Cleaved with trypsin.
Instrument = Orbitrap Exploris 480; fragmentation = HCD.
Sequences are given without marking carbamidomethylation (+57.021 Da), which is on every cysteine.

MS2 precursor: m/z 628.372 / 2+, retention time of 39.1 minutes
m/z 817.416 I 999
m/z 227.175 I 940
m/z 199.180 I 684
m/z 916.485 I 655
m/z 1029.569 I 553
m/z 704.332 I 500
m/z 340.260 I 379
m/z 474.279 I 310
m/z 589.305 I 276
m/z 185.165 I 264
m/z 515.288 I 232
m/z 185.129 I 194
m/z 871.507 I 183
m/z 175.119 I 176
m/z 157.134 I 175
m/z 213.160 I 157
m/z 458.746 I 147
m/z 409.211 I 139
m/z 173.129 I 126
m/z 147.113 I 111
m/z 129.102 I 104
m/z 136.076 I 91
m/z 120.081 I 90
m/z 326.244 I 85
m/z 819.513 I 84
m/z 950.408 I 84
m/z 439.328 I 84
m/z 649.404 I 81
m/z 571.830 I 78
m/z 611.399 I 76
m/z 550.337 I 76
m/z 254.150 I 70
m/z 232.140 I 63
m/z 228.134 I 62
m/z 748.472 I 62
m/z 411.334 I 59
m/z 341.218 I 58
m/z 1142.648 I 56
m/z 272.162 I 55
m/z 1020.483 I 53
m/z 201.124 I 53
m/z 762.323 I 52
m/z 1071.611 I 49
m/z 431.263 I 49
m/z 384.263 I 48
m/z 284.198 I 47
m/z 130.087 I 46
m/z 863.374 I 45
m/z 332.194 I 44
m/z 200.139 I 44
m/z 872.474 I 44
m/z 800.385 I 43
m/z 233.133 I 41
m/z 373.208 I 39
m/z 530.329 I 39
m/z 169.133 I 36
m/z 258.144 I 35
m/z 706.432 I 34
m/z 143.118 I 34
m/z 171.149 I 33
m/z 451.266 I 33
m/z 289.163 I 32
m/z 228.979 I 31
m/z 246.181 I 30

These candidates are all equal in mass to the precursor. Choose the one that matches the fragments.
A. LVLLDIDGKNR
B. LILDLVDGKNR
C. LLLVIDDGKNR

Answer: C
Matching the b and y ions to the spectrum gives 11 for A, 12 for B and 16 for C.

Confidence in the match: firm, 99%
Fragment annotation:
ion	m/z
y1	175.119
y2	289.163
y4	474.279
y5	589.305
y6	704.332
y7	817.416
y7^2+	409.211
y8	916.485
y8^2+	458.746
y9	1029.569
y9^2+	515.288
y10	1142.648
y10^2+	571.830
b2	227.175
b3	340.260
b4	439.328
y7-NH3	800.385
a2	199.180
a4	411.334
internal LV-CO	185.165
internal LV	213.160
internal LLV	326.244